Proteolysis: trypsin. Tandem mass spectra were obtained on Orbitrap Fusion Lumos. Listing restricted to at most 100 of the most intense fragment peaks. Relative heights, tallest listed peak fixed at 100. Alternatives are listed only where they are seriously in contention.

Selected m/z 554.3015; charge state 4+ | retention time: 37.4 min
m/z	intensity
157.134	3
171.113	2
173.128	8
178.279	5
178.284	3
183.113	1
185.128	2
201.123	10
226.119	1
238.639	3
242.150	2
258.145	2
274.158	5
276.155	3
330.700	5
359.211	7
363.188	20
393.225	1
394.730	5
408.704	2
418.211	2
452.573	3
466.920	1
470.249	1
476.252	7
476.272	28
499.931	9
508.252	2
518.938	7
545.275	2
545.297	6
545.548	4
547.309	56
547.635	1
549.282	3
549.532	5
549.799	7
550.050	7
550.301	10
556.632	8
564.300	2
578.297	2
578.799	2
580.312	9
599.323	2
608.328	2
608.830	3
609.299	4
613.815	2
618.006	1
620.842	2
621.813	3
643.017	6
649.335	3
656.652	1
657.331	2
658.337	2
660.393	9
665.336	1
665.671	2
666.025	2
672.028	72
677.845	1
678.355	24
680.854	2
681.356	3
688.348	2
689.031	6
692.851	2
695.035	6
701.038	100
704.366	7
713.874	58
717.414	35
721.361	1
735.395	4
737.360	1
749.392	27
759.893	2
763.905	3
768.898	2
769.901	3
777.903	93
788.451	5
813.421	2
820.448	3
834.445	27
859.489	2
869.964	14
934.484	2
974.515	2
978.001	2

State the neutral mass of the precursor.
From (m/z − 1.00728) × 4 we get 2213.177 Da.

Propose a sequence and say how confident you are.
LSSGLRINRAGDDAAGLAISEK
Posterior probability: 0.99

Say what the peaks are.
| m/z | ion |
|---|---|
| 276.16 | y2 |
| 363.19 | y3 |
| 476.27 | y4 |
| 238.64 | y4++ |
| 547.31 | y5 |
| 274.16 | y5++ |
| 660.39 | y6 |
| 330.70 | y6++ |
| 717.41 | y7 |
| 359.21 | y7++ |
| 788.45 | y8 |
| 394.73 | y8++ |
| 859.49 | y9 |
| 974.52 | y10 |
| 545.28 | y11++ |
| 609.30 | y13++ |
| 643.02 | y19+++ |
| 672.03 | y20+++ |
| 701.04 | y21+++ |
| 201.12 | b2 |
| 620.84 | b12++ |
| 678.36 | b13++ |
| 452.57 | b13+++ |
| 713.87 | b14++ |
| 476.25 | b14+++ |
| 749.39 | b15++ |
| 499.93 | b15+++ |
| 777.90 | b16++ |
| 518.94 | b16+++ |
| 834.45 | b17++ |
| 556.63 | b17+++ |
| 869.96 | b18++ |
| 580.31 | b18+++ |
| 618.01 | b19+++ |
| 258.15 | y2-H2O |
| 183.11 | b2-H2O |
| 768.90 | b16-H2O++ |
| 173.13 | a2 |
| 549.80 | precursor-H2O++++ |
| 550.05 | precursor-NH3++++ |
| 157.13 | int(LA-CO) |
| 171.11 | int(GL) |
| 185.13 | int(LA) |
| 242.15 | int(AGL) |
| 550.30 | precursor-NH3++++ M+1 |

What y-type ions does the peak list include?
y2, y3, y4, y5, y6, y7, y8, y9, y10, y11, y13, y19, y20 and y21.